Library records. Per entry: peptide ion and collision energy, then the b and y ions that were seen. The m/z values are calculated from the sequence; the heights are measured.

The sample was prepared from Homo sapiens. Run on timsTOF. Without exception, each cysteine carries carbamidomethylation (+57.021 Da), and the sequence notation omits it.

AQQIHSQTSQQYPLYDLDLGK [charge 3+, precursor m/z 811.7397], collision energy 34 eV
317.2183,0.43[y3] 432.2453,0.38[y4] 491.2411,0.38[b9++]
517.2819,0.54[y9++] 545.3293,0.52[y5] 555.2703,0.41[b10++]
578.3045,0.37[b5] 598.8135,0.76[y10++] 619.2996,1.00[b11++]
660.3563,0.12[y6] 700.8313,0.53[b12++] 726.8721,0.46[y12++]
749.3577,0.48[b13++] 793.3951,0.29[b7] 805.8997,0.46[b14++]
823.4196,0.37[y7] 887.4314,0.23[b15++] 894.4428,0.33[b8]
981.4749,0.41[b9] 1033.5564,0.88[y9] 1109.5334,0.17[b10]
1117.5580,0.42[y19++] 1196.6198,0.62[y10] 1237.5920,0.07[b11]
1400.6553,0.37[b12]

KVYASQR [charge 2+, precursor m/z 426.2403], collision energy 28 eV
390.2096,0.41[y3] 391.2340,0.11[b3] 461.2467,0.97[y4]
624.3100,1.00[y5] 723.3784,0.29[y6]

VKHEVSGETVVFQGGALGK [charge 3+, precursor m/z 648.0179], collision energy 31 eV
389.2163,0.42[y8++] 433.7220,0.74[b8++] 438.7505,0.27[y9++]
445.2769,0.33[y5] 484.2458,0.89[b9++] 494.2722,0.19[b4]
502.2984,0.22[y6] 533.7800,0.53[b10++] 583.3142,0.41[b11++]
593.3406,0.32[b5] 630.3569,0.31[y7] 737.3940,0.13[b7]
777.4254,1.00[y8] 789.4121,0.23[y16++] 866.4366,0.16[b8]
869.9598,0.28[b17++] 876.4938,0.47[y9] 967.4843,0.30[b9]
975.5622,0.40[y10] 1066.5527,0.14[b10] 1165.6212,0.22[b11]

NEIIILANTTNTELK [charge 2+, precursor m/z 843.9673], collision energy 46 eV
244.0928,0.64[b2] 260.1969,0.25[y2] 357.1768,1.00[b3]
470.2609,0.44[b4] 490.2871,0.43[y4] 583.3450,0.44[b5]
604.3301,0.37[y5] 696.4291,0.38[b6] 705.3777,0.34[y6]
806.4254,0.13[y7] 920.4683,0.34[y8] 991.5055,0.30[y9]
1104.5895,0.34[y10] 1217.6736,0.46[y11] 1572.8843,0.06[y14]

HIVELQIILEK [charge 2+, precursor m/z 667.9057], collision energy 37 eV
276.1554,0.89[y2] 350.2187,0.94[b3] 389.2395,0.36[y3]
479.2613,0.73[b4] 502.3235,0.46[y4] 592.3453,1.00[b5]
615.4076,0.69[y5] 720.4039,0.83[b6] 743.4662,0.67[y6]
833.4880,0.95[b7] 856.5502,0.96[y7] 946.5720,0.27[b8]
985.5928,0.85[y8] 1059.6561,0.51[b9] 1084.6613,0.36[y9]
1188.6987,0.30[b10] 1197.7454,0.70[y10]

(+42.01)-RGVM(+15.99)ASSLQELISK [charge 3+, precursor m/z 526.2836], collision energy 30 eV
234.1448,1.00[y2] 347.2289,0.67[y3] 430.7184,0.83[b8++]
460.3130,0.81[y4] 494.7477,0.81[b9++] 559.2690,0.74[b10++]
589.3555,0.80[y5] 615.8110,0.27[b11++] 672.3530,0.46[b12++]
747.3454,0.87[b7] 988.4880,0.07[b9] 1117.5306,0.52[b10]
1230.6147,0.45[b11]

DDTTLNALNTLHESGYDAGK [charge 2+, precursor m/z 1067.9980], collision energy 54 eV
231.0612,0.84[b2] 275.1714,0.67[y3] 332.1089,1.00[b3]
433.1565,0.50[b4] 546.2406,0.95[b5] 553.2617,0.38[y5]
610.2831,0.41[y6] 697.3151,0.98[y7] 731.3206,0.51[b7]
826.3577,0.22[y8] 844.4047,0.56[b8] 963.4166,0.08[y9]
1059.4952,0.30[b10] 1076.5007,0.42[y10]

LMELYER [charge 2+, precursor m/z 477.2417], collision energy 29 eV
304.1616,0.14[y2] 374.1744,0.16[b3] 467.2249,0.30[y3]
580.3090,0.60[y4] 709.3515,1.00[y5] 840.3920,0.47[y6]